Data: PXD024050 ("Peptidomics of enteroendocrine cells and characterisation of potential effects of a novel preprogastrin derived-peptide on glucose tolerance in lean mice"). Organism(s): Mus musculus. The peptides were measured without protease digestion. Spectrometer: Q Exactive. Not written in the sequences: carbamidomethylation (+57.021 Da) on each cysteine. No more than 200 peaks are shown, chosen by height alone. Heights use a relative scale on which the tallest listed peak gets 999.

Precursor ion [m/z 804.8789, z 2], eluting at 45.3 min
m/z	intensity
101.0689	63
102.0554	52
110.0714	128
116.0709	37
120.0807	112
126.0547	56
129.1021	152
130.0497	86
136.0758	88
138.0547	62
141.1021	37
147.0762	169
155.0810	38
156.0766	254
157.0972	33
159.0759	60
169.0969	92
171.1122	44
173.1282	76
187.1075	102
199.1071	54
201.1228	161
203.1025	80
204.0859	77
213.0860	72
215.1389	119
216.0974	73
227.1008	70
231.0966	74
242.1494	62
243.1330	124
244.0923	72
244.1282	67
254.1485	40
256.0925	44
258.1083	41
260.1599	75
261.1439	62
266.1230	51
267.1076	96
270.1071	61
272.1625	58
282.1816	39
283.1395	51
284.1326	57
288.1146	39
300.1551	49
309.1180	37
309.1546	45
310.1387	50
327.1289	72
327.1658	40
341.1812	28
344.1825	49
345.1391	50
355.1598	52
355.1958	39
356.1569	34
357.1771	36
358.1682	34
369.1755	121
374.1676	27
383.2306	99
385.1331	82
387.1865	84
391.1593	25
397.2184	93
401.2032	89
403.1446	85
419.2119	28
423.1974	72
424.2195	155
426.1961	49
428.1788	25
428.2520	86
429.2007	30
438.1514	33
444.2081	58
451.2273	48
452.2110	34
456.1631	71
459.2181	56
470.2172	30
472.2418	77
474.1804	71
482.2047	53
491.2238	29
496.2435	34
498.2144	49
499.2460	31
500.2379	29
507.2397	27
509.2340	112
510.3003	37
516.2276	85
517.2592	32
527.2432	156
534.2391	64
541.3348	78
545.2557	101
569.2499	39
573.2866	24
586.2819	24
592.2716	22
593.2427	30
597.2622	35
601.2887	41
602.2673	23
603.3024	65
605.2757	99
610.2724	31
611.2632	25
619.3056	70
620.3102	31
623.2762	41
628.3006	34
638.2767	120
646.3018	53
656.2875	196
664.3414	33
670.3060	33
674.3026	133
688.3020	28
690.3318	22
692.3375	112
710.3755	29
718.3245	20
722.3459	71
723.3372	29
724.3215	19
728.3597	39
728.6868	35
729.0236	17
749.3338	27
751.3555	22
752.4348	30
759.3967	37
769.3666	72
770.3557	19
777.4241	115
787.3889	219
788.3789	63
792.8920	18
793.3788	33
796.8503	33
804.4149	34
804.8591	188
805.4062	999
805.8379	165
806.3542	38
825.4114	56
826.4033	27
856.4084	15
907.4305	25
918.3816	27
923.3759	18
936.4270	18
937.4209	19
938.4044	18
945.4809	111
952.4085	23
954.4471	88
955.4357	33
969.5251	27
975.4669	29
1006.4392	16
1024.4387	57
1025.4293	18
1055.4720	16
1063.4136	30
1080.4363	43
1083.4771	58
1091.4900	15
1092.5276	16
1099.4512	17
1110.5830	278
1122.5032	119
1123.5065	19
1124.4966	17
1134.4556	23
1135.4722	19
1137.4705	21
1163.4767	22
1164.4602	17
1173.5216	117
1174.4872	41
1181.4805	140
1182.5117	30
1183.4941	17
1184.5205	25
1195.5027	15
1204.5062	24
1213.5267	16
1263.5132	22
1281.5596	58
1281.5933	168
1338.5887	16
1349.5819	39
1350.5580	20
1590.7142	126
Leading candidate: VGNGPTEEDAEIIQH
Estimated probability: 0.99
Other possibilities: none close
Molecular formula: C67H105N19O27; Precursor mass error: +0.3 ppm; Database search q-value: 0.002; Source protein: V-type proton ATPase 116 kDa subunit a 1 (Atp6v0a1, Q9Z1G4); Observed mass: 1607.743 Da; Residues the ladder does not order: V1-G2, A10-E11
Assignments:
  102.0554 imm(E)
  110.0714 imm(H)
  129.1021 a2
  156.0766 y1
  157.0972 b2
  266.1230 y2-H2O
  267.1076 y2-NH3
  284.1326 y2
  397.2184 y3
  509.2340 b6-NH3
  510.3003 y4
  638.2767 b7-NH3
  710.3755 y6
  718.3245 y13-NH3(2+)
  825.4114 y7
  936.4270 y8-H2O
  937.4209 y8-NH3
  952.4085 b10-H2O
  954.4471 y8
  1083.4771 y9
  1099.4512 b11
  1184.5205 y10
  1195.5027 b12-NH3
  1281.5933 y11
  1338.5887 y12